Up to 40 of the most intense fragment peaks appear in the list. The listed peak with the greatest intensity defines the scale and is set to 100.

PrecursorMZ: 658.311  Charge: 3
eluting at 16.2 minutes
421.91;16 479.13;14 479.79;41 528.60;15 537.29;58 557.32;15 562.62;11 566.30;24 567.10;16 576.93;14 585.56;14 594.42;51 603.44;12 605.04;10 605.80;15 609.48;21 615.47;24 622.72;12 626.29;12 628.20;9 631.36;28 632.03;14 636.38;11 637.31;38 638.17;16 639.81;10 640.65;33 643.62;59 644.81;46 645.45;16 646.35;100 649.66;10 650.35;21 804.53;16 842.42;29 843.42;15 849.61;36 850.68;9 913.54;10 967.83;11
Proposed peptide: [Carbamidomethyl]-RVEC[Carbamidomethyl]SDQKAPPAGEDTR
Posterior probability: 20%
Also possible: RVEC[Carbamidomethyl]SD[Carbamidomethyl]QKAPPAGEDTR, 5%
Measured neutral mass: 1971.911 Da
Marked peaks for the first candidate: 849.61 = b15^2+; 842.42 = y8; 631.36 = y6-NH3; 566.30 = b9^2+; 804.53 = b6; 421.91 = y8^2+; 843.42 = y8 M+1; 585.56 = y11^2+; 913.54 = y9

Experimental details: Taxon: Mus musculus. Proteins were proteolysed with trypsin. Fragmentation was carried out by CID, with LTQ Orbitrap Elite as the instrument. Expect fragment mass errors of up to 0.5 m/z.